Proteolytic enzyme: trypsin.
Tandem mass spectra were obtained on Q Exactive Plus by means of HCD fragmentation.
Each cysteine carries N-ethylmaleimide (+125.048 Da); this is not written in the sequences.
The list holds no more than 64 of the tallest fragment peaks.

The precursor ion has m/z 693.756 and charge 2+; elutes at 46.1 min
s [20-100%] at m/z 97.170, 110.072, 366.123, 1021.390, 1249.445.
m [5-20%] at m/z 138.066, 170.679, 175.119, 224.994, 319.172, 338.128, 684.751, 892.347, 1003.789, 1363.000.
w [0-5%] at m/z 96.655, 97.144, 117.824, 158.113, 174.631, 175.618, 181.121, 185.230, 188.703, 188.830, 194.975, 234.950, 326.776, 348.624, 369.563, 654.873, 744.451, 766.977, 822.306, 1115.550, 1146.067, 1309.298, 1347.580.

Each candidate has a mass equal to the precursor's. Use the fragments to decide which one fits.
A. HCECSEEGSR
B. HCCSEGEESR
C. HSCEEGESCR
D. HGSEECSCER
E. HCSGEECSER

A fits best. For the b and y ions, the match counts are 6 for A, 4 for B, 2 for C, 2 for D and 4 for E.

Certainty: 99%
Fragment matches: 110.072 -> H immonium, 175.119 -> y1, 319.172 -> y3, 338.128 -> a2, 366.123 -> b2, 684.751 -> parent-H2O++, 892.347 -> y7, 1021.390 -> y8, 1249.445 -> y9